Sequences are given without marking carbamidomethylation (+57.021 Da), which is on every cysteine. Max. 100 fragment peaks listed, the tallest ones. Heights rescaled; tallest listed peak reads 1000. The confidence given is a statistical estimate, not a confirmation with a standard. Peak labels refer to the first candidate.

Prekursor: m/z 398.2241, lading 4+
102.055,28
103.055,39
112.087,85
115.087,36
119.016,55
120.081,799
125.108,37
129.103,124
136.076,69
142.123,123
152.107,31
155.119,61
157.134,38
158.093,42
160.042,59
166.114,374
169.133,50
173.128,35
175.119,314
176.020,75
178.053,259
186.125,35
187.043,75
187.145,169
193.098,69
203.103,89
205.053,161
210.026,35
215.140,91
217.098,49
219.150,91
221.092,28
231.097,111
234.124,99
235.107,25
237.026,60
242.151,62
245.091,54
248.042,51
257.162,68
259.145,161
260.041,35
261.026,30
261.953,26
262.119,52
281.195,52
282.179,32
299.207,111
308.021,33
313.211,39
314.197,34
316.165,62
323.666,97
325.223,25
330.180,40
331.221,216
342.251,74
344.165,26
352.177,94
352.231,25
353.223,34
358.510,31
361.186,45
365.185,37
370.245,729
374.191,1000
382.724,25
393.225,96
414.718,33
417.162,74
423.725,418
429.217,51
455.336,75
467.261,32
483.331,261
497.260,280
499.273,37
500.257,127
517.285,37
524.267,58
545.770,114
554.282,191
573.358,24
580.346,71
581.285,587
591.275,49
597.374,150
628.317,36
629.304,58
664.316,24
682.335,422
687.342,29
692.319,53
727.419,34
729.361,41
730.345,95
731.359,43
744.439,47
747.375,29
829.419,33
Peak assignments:
374.191	y6²⁺
120.081	Imm-F
370.245	b4
423.725	y7²⁺
166.114	y2²⁺
175.119	y1
497.260	y8²⁺
483.331	b5
331.221	y2
554.282	y9²⁺
259.145	y4²⁺
597.374	b6
500.257	y4-NH3
545.770	y9-NH3²⁺
231.097	int TE
299.207	b3
234.124	int NF-CO
323.666	y5²⁺
730.345	y6-NH3
203.103	int TE-CO
112.087	Imm-R-NH3
455.336	a5
417.162	int TEAD
342.251	a4
580.346	b6-NH3
242.151	int GIA
629.304	y5-NH3
262.119	int NF
281.195	b3-H2O
429.217	y3-NH3
744.439	b7
361.186	int NFV
158.093	y1-NH3
729.361	y6-H2O
313.211	y2-H2O
517.285	y4
365.185	y6-H2O²⁺
499.273	y4-H2O
628.317	y5-H2O
186.125	b2
353.223	b4-NH3
727.419	b7-NH3
314.197	y2-NH3
414.718	y7-H2O²⁺
829.419	y7-NH3
282.179	b3-NH3
747.375	y6
102.055	Imm-E
352.231	b4-H2O
What it could be:
  KGIAINFVTEADRR (0.99)
Modifications: none | Monoisotopic mass: 1588.8685 Da | Precursor mass error: -0.8 ppm | Bond coverage: 11 of 13 | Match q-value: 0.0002 | Precursor neutral mass: 1588.867 Da | Stretches of unproven order: K1-G2, A11-D12

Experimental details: Digestion was done with trypsin. Run on Q Exactive, fragmented with HCD.